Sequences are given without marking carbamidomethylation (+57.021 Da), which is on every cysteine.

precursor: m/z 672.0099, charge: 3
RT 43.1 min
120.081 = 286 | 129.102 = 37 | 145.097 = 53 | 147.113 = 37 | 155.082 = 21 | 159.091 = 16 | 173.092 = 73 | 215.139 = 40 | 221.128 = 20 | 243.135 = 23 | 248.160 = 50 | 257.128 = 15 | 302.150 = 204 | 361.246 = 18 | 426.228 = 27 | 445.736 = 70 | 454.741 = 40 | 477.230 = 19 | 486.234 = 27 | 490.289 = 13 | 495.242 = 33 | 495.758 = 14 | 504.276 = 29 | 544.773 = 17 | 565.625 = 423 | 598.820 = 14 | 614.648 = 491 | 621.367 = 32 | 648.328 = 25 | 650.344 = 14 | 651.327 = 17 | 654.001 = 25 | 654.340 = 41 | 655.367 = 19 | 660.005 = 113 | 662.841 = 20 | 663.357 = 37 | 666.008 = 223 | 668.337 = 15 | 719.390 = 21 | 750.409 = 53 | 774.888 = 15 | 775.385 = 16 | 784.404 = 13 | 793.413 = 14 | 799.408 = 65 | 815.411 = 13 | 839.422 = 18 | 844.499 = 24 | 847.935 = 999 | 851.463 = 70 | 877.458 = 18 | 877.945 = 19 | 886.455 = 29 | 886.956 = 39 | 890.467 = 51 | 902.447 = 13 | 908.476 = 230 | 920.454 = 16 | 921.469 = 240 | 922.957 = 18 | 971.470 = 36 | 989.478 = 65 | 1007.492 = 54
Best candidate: ATFPCQLCGKTFLTLEK
Chance of being right: 99%
Chemical formula: C90H144N22O26S2
Monoisotopic mass: 2013.0064 Da
Precursor error: +0.8 ppm
Bonds covered: 9 of 16
Order taken from the database: C8-L13, T14-E16
Peak identities:
120.081,immonium F
129.102,y1-H2O
145.097,a2
147.113,y1
155.082,b2-H2O
173.092,b2
215.139,int. LT
243.135,int. LE
302.150,b3-H2O
490.289,y4
565.625,y14^3
598.820,y10^2
614.648,y15^3
648.328,y16^3
655.367,y11^2
666.008,precursor-H2O^3
719.390,y12^2
799.408,y13^2
839.422,y14-NH3^2
847.935,y14^2
921.469,y15^2

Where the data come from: The sample: run type: standard. Note that fragmentation was by HCD. The peptides are synthetic standards.